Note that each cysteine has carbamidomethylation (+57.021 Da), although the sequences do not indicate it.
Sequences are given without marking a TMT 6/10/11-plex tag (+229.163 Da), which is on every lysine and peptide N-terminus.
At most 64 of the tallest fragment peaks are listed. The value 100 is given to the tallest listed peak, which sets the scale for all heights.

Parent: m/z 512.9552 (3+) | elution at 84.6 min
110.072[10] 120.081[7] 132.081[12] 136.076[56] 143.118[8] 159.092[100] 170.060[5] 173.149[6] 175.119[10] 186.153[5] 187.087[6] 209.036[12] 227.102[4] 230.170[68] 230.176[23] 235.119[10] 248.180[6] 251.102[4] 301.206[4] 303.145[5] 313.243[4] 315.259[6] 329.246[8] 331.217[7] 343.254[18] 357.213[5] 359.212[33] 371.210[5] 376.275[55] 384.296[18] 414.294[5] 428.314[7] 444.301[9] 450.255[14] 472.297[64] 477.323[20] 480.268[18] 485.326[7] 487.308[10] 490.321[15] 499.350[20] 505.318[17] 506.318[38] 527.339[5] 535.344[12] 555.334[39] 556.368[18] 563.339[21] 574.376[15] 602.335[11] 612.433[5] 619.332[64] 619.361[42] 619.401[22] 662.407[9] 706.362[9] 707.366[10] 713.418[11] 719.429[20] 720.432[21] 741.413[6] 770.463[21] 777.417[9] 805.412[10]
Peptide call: ELM[Oxidation]WLNEK
Confidence in the match: firm, 99%
Calculated monoisotopic mass: 1535.8423 Da; Cleavages seen: 7 of 7; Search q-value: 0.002; From protein: Plectin (PLEC, Q15149); Protein's organism: Homo sapiens; Precursor neutral mass: 1535.844 Da; Residues the ladder does not order: none
Ion assignments: {"376.275": "y(1)", "505.318": "y(2)", "619.361": "y(3)", "359.212": "b(1)", "472.297": "b(2)", "619.332": "b(3)", "805.412": "b(4)", "487.308": "y(2)-H2O", "602.335": "y(3)-NH3", "555.334": "b(3)-CH4SO", "741.413": "b(4)-CH4SO", "331.217": "a(1)", "444.301": "a(2)", "777.417": "a(4)", "159.092": "imm(W)", "230.170": "intact tag"}
Probably co-isolated: YGLVGLEPTK, 3+, precursor 512.31. Ions: b(2) 450.255, y(2) 477.323, b(3) 563.339, y(3) 574.376, b(4) 662.407, b(5) 719.429

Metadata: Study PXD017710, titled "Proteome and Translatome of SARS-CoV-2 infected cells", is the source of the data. Sample from Homo sapiens. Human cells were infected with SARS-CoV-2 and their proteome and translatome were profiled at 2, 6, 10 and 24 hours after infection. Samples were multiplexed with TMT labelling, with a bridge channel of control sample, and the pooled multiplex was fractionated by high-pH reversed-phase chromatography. The sample: run type: fraction series; material: cells; fraction: 5. Proteins were cut into peptides with trypsin. Instrument and fragmentation method: Q Exactive HF, HCD.